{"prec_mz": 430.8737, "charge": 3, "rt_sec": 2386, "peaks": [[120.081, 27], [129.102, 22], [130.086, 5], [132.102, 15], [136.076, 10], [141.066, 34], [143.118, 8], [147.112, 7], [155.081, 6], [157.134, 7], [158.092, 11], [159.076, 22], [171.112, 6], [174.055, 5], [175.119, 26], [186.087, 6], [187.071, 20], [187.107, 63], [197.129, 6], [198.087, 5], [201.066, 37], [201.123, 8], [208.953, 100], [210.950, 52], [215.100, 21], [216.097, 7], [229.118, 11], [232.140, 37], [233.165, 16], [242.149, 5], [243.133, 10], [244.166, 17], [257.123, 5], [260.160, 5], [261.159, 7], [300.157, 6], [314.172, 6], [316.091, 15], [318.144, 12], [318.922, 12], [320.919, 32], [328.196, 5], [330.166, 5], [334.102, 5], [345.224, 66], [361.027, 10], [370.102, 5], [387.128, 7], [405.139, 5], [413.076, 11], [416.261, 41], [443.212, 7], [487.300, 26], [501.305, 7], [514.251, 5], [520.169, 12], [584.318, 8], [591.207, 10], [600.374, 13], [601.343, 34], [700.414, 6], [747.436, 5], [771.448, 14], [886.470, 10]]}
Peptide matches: {"ADW[Dioxidation]DAVNAAIGR": "45%", "ADW[Dioxidation]DAVNAALGR": "45%"}
Leucine and isoleucine cannot be told apart here.
Fragment matches (top candidate): 345.224 = y3; 416.261 = y4; 232.140 = y2; 601.343 = y6; 175.119 = y1; 487.300 = y5; 159.076 = a2; 187.071 = b2; 771.448 = y8; 520.169 = b4; 158.092 = y1-NH3; 886.470 = y9; 591.207 = b5; 584.318 = y6-NH3; 387.128 = b3-H2O; 700.414 = y7; 242.149 = internal-AIG; 405.139 = b3; 257.123 = internal-NAA; 328.196 = y3-NH3

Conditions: Protease: trypsin. Fragmentation: HCD.